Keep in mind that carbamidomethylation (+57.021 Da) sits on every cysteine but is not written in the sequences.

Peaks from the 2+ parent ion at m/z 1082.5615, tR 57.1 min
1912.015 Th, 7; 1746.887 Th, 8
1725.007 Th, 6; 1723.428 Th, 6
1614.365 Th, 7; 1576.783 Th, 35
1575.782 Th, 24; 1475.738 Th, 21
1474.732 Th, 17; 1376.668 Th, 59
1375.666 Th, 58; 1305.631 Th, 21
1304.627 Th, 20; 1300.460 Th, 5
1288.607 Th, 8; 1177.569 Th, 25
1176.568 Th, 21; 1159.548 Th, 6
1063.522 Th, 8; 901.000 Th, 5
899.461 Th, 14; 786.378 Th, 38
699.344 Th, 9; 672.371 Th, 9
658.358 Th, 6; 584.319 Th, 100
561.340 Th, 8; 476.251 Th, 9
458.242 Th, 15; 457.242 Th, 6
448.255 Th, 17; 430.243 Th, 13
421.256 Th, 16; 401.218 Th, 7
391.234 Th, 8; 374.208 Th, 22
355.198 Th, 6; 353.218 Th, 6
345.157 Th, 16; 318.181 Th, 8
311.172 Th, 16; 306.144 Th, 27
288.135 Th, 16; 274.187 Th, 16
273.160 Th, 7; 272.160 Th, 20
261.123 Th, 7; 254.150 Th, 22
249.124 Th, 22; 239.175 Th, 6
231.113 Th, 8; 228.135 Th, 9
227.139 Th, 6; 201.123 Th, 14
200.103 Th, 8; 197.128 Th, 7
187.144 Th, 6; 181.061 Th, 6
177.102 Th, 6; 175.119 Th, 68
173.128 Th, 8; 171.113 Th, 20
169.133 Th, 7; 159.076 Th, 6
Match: LGFTGLTVAQNYLSDYFVR (99%)
Mods: none
Error: +3.9 ppm
Matched intensity: 77%
Bonds covered: 15 of 18
Neutral mass: 2163.108 Da
Assignments: [(175.119, "y1 +R"), (274.187, "y2 +V"), (421.256, "y3 +F"), (584.319, "y4 +Y"), (699.344, "y5 +D"), (786.378, "y6 +S"), (899.461, "y7 +L"), (1176.568, "y9 +NY"), (1304.627, "y10 +Q"), (1375.666, "y11 +A"), (1474.732, "y12 +V"), (1575.782, "y13 +T"), (171.113, "b2 +LG"), (318.181, "b3 +F"), (476.251, "b5 +TG"), (1159.548, "y9-NH3"), (401.218, "b4-H2O"), (458.242, "b5-H2O"), (672.371, "b7-H2O"), (448.255, "a5"), (159.076, "internal-TG"), (173.128, "internal-TV-CO"), (200.103, "internal-AQ"), (201.123, "internal-TV"), (231.113, "internal-FT-H2O"), (249.124, "internal-FT"), (254.150, "internal-TGL-H2O"), (272.160, "internal-TGL"), (288.135, "internal-GFT-H2O"), (306.144, "internal-GFT"), (1177.569, "y9 iso1"), (1305.631, "y10 iso1"), (1376.668, "y11 iso1"), (1475.738, "y12 iso1"), (1576.783, "y13 iso1")]

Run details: Digestion protease: trypsin. These are HCD spectra acquired on Q Exactive.